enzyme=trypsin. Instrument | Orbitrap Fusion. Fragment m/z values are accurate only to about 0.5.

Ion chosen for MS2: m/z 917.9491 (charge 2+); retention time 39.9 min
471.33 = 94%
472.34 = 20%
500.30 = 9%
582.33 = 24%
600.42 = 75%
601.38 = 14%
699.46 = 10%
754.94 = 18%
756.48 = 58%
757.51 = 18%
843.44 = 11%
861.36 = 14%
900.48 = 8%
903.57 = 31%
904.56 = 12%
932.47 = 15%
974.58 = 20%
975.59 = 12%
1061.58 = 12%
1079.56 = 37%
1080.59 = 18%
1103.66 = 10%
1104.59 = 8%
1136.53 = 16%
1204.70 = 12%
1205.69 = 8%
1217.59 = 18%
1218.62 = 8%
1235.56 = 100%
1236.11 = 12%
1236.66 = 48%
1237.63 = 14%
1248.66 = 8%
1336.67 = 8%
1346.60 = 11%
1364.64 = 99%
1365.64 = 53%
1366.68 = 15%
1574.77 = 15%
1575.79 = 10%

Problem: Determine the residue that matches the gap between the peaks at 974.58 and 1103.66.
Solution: The match is glutamate (E): gap 129.08, residue mass 129.04.

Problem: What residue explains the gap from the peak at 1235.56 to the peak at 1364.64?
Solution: The two peaks differ by 129.08; this matches glutamate (E), residue mass 129.04.

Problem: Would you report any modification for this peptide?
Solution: None.

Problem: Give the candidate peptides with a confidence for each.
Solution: DALEAMTEAFGVEPINK, probability 0.99

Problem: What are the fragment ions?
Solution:
y_4 471.33
y_5 600.42
y_6 699.46
y_7 756.48
y_8 903.57
y_9 974.58
y_10 1103.66
y_11 1204.70
b_5 500.30
b_8 861.36
b_9 932.47
b_10 1079.56
b_11 1136.53
b_12 1235.56
b_13 1364.64
b_15 1574.77
y_5-H2O 582.33
b_8-H2O 843.44
b_10-H2O 1061.58
b_12-H2O 1217.59
b_13-H2O 1346.60
a_13 1336.67
y_4 isotope 472.34
y_5 isotope 601.38
y_7 isotope 757.51
y_8 isotope 904.56
y_9 isotope 975.59
b_10 isotope 1080.59
y_10 isotope 1104.59
y_11 isotope 1205.69
b_12-H2O isotope 1218.62
b_13 isotope 1365.64
b_15 isotope 1575.79

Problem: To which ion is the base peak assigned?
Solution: m/z 1235.56: b_12, the first 12 residues (DALEAMTEAFGV), charge 1+.